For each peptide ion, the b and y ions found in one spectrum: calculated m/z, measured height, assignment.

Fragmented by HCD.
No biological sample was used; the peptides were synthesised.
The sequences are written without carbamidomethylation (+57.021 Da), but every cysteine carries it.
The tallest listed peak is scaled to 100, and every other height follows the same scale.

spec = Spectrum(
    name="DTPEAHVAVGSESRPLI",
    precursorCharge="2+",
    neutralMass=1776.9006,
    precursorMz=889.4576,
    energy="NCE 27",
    ms2={
    342.239: (7, "y3"),
    514.214: (7, "b5"),
    585.372: (13, "y5"),
    632.854: (20, "y12++"),
    651.273: (27, "b6"),
    668.373: (13, "y13++"),
    718.842: (7, "b14++"),
    750.342: (40, "b7"),
    781.420: (100, "y15++"),
    821.379: (20, "b8"),
    823.910: (13, "b16++"),
    831.944: (53, "y16++"),
    858.468: (53, "y8"),
    920.447: (20, "b9"),
    957.536: (27, "y9"),
    1028.573: (73, "y10"),
    1127.642: (27, "y11"),
    1264.701: (13, "y12")
}
)

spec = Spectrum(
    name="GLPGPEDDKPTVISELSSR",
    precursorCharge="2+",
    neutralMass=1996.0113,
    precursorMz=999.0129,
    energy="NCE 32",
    ms2={
    175.119: (2, "y1"),
    262.151: (1, "y2"),
    349.183: (2, "y3"),
    462.267: (4, "y4"),
    591.310: (2, "y5"),
    608.848: (1, "y11++"),
    678.342: (7, "y6"),
    723.875: (1, "y13++"),
    781.336: (2, "b8"),
    791.426: (6, "y7"),
    836.923: (12, "y15++"),
    865.434: (9, "y16++"),
    890.494: (2, "y8"),
    913.960: (100, "y17++"),
    970.502: (1, "y18++"),
    991.542: (1, "y9"),
    1088.595: (42, "y10"),
    1216.690: (12, "y11"),
    1331.717: (8, "y12"),
    1446.743: (4, "y13"),
    1672.839: (2, "y15"),
    1729.860: (3, "y16")
}
)

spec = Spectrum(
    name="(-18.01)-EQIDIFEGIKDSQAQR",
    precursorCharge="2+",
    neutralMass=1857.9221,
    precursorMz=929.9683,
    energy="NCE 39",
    ms2={
    175.119: (19, "y1"),
    240.098: (100, "b2"),
    303.178: (7, "y2"),
    353.182: (46, "b3"),
    374.215: (10, "y3"),
    468.209: (87, "b4"),
    501.770: (4, "y9++"),
    502.273: (8, "y4"),
    566.291: (3, "y10++"),
    581.293: (10, "b5"),
    589.305: (81, "y5"),
    639.826: (6, "y11++"),
    696.367: (2, "y12++"),
    704.332: (29, "y6"),
    728.361: (2, "b6"),
    832.427: (33, "y7"),
    945.511: (8, "y8"),
    1002.533: (47, "y9"),
    1131.575: (30, "y10"),
    1278.644: (34, "y11"),
    1391.728: (6, "y12"),
    1506.755: (6, "y13")
}
)

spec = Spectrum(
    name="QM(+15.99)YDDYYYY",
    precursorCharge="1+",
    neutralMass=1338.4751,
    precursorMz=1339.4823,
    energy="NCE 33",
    ms2={
    276.101: (100, "b2"),
    345.145: (26, "y2"),
    439.165: (52, "b3"),
    554.192: (30, "b4"),
    669.218: (59, "b5"),
    832.282: (56, "b6"),
    995.345: (19, "b7")
}
)